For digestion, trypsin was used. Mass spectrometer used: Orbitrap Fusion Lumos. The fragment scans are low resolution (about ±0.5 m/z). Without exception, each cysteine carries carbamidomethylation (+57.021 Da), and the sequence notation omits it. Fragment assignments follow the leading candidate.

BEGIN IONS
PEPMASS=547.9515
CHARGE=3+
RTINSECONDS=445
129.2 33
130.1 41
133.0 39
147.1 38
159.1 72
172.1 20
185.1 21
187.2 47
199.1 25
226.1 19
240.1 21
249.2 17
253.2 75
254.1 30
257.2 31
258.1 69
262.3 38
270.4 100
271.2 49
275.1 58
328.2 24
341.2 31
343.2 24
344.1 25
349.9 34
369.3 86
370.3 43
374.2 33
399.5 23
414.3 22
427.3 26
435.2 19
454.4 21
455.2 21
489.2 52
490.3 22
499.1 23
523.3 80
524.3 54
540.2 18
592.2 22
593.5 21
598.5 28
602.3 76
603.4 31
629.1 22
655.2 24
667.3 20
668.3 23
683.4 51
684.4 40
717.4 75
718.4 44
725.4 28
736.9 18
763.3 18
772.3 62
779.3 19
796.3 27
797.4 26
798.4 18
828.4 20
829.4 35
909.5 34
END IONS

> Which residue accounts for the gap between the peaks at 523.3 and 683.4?
The gap equals 160.1 and corresponds to cysteine (C) with carbamidomethylation, which has a residue mass of 160.0.

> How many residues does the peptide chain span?
Number of residues: 14.

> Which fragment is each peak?
147.1: y1 +K
275.1: y2 +Q
374.2: y3 +V
489.2: y4 +D
602.3: y5 +L
717.4: y6 +D
369.3: b3 +LRV
185.1: b3^2
523.3: b5 +PG
262.3: b5^2
683.4: b6 +C
399.5: b7^2 +N
257.2: y2-H2O
828.4: y7-NH3
414.3: y7-H2O^2
454.4: b8-H2O^2
341.2: a3
490.3: y4 isotope
603.4: y5 isotope
718.4: y6 isotope

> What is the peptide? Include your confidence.
LRVPGCNQDLDVQK - 99%

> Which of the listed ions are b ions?
b3, b5, b6 and b7.

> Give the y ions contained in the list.
y1, y2, y3, y4, y5 and y6.

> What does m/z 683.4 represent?
The peak at m/z 683.4 is the ion b6, which here means the first 6 residues (LRVPGC), charge 1+.